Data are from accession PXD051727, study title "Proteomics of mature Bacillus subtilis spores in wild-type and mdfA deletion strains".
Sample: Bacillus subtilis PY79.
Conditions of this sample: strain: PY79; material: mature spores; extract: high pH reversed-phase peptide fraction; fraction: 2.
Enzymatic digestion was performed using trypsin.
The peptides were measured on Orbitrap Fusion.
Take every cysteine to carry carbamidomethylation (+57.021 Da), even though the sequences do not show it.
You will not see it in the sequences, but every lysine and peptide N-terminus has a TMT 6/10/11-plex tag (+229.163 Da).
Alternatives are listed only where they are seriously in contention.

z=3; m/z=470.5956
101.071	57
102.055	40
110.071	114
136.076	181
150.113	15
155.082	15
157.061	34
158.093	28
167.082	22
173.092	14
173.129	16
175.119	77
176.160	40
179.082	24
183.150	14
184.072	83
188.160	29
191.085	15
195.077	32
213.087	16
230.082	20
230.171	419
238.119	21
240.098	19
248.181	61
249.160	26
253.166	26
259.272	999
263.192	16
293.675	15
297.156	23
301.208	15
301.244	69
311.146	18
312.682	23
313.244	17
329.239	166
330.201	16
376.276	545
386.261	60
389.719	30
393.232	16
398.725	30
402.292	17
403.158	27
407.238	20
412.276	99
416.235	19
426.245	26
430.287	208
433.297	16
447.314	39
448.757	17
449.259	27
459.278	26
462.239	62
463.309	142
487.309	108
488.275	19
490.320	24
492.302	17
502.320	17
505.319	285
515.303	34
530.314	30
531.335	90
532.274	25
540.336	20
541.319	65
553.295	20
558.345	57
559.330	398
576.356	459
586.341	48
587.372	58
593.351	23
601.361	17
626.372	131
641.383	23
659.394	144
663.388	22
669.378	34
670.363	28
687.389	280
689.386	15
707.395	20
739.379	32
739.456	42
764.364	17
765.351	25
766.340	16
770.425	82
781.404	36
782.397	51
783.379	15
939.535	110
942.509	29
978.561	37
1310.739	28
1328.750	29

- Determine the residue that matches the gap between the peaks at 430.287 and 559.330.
  Subtraction gives 129.043, which matches the residue mass of glutamate (E) (129.043).

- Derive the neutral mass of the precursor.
  1408.765 Da, found by subtracting 1.00728 from the m/z and multiplying the difference by 3.

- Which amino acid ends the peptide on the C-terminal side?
  Lysine [K].

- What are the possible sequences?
    VTEQM[+15.9949]AEK	0.99

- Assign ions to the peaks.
  imm Q (101.07); imm E (102.06); tag ion (230.17); y2++ (253.17); a1 (301.24); b1 (329.24); y1 (376.28); a2 (402.29); b2-H2O (412.28); b2 (430.29); y2-H2O (487.31); y2 (505.32); a3 (531.34); y7-H2O++ (532.27); b3-H2O (541.32); y3-H2O (558.35); b3 (559.33); y3 (576.36); a4 (659.39); b4-H2O (669.38); b4-NH3 (670.36); b4 (687.39); b5-CH4SO (770.43)

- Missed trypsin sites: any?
  It has none.

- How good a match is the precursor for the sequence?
  Compared with the calculated m/z (470.5952), the error amounts to +0.9 ppm.

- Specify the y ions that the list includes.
  y1, y2 and y3.